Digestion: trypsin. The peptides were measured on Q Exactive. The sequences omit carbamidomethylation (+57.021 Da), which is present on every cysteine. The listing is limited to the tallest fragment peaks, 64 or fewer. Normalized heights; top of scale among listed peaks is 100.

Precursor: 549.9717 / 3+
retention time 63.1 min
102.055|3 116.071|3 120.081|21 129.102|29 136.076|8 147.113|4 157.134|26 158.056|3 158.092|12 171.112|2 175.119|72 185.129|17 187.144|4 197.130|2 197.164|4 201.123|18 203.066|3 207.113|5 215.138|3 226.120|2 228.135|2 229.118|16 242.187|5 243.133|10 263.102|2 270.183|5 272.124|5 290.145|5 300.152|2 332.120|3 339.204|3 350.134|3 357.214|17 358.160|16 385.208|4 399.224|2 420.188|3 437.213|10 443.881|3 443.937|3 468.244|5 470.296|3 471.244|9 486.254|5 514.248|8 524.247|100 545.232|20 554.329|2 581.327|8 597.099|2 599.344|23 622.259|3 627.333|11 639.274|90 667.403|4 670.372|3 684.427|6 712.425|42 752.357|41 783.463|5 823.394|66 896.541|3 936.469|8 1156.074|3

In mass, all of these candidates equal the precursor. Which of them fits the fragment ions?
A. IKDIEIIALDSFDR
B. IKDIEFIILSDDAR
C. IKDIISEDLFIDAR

A (IKDIEIIALDSFDR).

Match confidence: confident
Interpreted peaks: y1 = 175.119; y2 = 290.145; y3 = 437.213; y4 = 524.247; y5 = 639.274; y6 = 752.357; y7 = 823.394; y8 = 936.469; b2 = 242.187; b3 = 357.214; b4 = 470.296; b5 = 599.344; b6 = 712.425; b8 = 896.541; y1-NH3 = 158.092; y3-NH3 = 420.188; b3-H2O = 339.204; b5-H2O = 581.327; a6 = 684.427; int. IA-CO = 157.134; int. IA = 185.129; int. DI-CO = 201.123; int. DS = 203.066; int. IE-CO = 215.138; int. DI = 229.118; int. IE = 243.133; int. FD = 263.102; int. DSF = 350.134; int. DIE = 358.160; int. DIEI = 471.244; int. KDIE = 486.254; immonium E = 102.055; immonium F = 120.081